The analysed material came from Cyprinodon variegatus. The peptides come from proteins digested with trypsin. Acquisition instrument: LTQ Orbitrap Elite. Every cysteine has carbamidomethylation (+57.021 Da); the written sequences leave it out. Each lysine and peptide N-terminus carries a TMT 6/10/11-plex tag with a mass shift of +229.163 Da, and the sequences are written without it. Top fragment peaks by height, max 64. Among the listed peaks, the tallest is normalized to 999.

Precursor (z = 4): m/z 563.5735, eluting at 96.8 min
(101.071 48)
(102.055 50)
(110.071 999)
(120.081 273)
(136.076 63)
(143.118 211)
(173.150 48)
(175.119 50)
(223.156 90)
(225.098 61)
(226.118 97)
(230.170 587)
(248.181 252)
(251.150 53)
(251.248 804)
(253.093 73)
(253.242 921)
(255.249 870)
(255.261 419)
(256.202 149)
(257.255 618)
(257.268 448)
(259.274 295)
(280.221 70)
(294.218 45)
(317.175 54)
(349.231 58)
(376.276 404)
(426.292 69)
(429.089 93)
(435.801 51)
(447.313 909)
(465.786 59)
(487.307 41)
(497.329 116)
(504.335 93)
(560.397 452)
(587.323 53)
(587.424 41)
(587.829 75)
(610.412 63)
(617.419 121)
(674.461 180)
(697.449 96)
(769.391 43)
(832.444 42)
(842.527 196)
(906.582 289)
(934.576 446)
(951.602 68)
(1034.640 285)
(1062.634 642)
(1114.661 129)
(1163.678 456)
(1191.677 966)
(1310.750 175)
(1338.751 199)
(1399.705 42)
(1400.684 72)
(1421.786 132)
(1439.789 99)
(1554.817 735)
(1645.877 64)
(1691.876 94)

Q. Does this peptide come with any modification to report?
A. No.

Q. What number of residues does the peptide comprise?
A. The peptide has 13 residues.

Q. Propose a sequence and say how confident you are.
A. KSPYQEFTDHLAK
Estimated confidence: 99%

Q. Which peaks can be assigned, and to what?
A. immonium Q at 101.07, immonium E at 102.06, immonium H at 110.07, immonium F at 120.08, immonium Y at 136.08, int. HL-CO at 223.16, int. DH-CO at 225.10, intact tag at 230.17, int. HL at 251.15, int. DH at 253.09, b1²⁺ at 294.22, y4²⁺ at 349.23, y1 at 376.28, y2 at 447.31, y3 at 560.40, b1 at 587.42, b6-NH3²⁺ at 587.83, b2 at 674.46, y4 at 697.45, a4 at 906.58, b4 at 934.58, a5 at 1034.64, b5 at 1062.63, a6 at 1163.68, b6 at 1191.68, a7 at 1310.75, b7 at 1338.75, b8-H2O at 1421.79, b8 at 1439.79, b9 at 1554.82, b10 at 1691.88

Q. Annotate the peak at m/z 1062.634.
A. The peak at m/z 1062.634 is b5: the first 5 residues (KSPYQ), charge 1+.